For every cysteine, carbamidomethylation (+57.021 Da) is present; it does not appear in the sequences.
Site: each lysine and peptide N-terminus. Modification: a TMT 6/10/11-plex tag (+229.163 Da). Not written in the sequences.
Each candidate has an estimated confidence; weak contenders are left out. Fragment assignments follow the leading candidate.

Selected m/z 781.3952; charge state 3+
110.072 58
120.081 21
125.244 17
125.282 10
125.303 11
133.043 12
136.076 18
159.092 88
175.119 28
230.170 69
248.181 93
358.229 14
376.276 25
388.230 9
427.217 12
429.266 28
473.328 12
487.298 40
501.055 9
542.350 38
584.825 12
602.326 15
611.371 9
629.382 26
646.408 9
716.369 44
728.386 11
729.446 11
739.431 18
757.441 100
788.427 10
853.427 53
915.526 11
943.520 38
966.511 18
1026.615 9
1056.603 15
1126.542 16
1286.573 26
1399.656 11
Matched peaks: 175.119 = y1 +R, 388.230 = y3 +NV, 487.298 = y4 +V, 602.326 = y5 +D, 716.369 = y6 +N, 853.427 = y7 +H, 427.217 = y7++, 966.511 = y8 +L, 1126.542 = y9 +C, 1286.573 = y10 +C, 1399.656 = y11 +L, 358.229 = b1 +Q, 429.266 = b2 +A, 542.350 = b3 +L, 629.382 = b4 +S, 757.441 = b5 +Q, 943.520 = b6 +W, 1056.603 = b7 +L, 611.371 = b4-H2O, 739.431 = b5-H2O, 729.446 = a5, 915.526 = a6, 110.072 = immonium H, 133.043 = immonium C(cam), 159.092 = immonium W, 230.170 = whole tag
Best hit: QALSQWLCCLHNDVNVR (confidence 99%)
Chemical formula: C97[13C]4H161N30[15N]O29S2
Matched intensity: 75%
Bond coverage: 15 of 16
From protein: Sulfhydryl oxidase (GFER, A0A8C4ZEC3)
Protein positions: 154-170
Neutral mass: 2341.164 Da

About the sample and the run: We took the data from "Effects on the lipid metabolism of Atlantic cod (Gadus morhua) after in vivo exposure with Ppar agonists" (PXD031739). Sample species: Gadus morhua. Juvenile male Atlantic cod were injected with the Ppar agonists WY-14,643 or GW501516 at low and high dose, or with solvent control. Liver proteomics with TMT 10-plex labelling was used to study effects on lipid metabolism. Sample conditions: material: liver. Proteolytic enzyme: trypsin. Fragment spectra were generated by HCD and measured on Q Exactive.